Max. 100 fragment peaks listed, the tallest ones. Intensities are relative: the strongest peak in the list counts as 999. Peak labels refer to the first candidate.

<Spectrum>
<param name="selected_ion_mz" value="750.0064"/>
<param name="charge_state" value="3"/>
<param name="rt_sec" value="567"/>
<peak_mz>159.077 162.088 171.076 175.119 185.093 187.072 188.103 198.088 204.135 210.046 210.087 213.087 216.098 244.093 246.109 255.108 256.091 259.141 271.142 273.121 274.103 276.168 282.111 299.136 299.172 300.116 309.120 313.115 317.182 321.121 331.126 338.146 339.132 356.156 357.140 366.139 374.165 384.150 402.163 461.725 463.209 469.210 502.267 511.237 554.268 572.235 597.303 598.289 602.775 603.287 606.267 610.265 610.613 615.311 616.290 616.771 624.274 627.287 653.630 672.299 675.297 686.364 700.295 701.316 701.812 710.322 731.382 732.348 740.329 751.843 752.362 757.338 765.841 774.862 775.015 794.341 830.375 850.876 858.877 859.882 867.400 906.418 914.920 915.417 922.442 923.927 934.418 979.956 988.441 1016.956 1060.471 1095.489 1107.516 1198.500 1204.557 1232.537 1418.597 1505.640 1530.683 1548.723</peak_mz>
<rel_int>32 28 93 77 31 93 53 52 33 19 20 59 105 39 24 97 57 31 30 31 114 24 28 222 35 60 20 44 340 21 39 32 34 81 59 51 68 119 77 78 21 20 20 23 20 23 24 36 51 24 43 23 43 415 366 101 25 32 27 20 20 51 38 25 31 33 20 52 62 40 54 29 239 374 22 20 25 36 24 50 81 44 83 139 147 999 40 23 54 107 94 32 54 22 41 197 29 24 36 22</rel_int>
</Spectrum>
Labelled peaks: 204.135 (y2 +GK), 317.182 (y3 +P[+15.9949]), 502.267 (y5 +GQ), 615.311 (y6 +P[+15.9949]), 752.362 (y7 +H), 922.442 (y9 +P[+15.9949]G), 461.725 (y9^2+), 1107.516 (y11 +GQ), 554.268 (y11^2+), 1548.723 (y15), 774.862 (y15^2+), 867.400 (y17^2+ +GQ), 923.927 (y18^2+ +P[+15.9949]), 988.441 (y19^2+ +E), 1016.956 (y20^2+ +G), 1060.471 (y21^2+ +S), 216.098 (b3 +GAS), 273.121 (b4 +G), 402.163 (b5 +E), 572.235 (b7 +P[+15.9949]G), 700.295 (b8 +Q), 1198.500 (b13), 299.172 (y3-H2O), 598.289 (y6-NH3), 1204.557 (y12-H2O), 602.775 (y12-H2O^2+), 1530.683 (y15-H2O), 830.375 (y16-NH3^2+), 858.877 (y17-NH3^2+), 914.920 (y18-H2O^2+), 915.417 (y18-NH3^2+), 198.088 (b3-H2O), 255.108 (b4-H2O), 384.150 (b5-H2O), 188.103 (a3), 374.165 (a5), 672.299 (a8), 159.077 (int AS), 171.076 (int P[+15.9949]G), 187.072 (int GE), 274.103 (int SGE), 299.136 (int P[+15.9949]GQ), 356.156 (int GQP[+15.9949]G), 357.140 (int GEP[+15.9949]G), 606.267 (int P[+15.9949]GHP[+15.9949]GQ), 627.287 (int P[+15.9949]GRDGQ)
Sequence: GASGEP[+15.9949]GQP[+15.9949]GRDGQP[+15.9949]GHP[+15.9949]GQP[+15.9949]GK
Reliability: 0.75
Alternative assignments: none found

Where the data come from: Species in the dataset: Caenorhabditis elegans and Homo sapiens. The proteins underwent trypsin digestion. How were the spectra acquired? On Q Exactive HF, using HCD.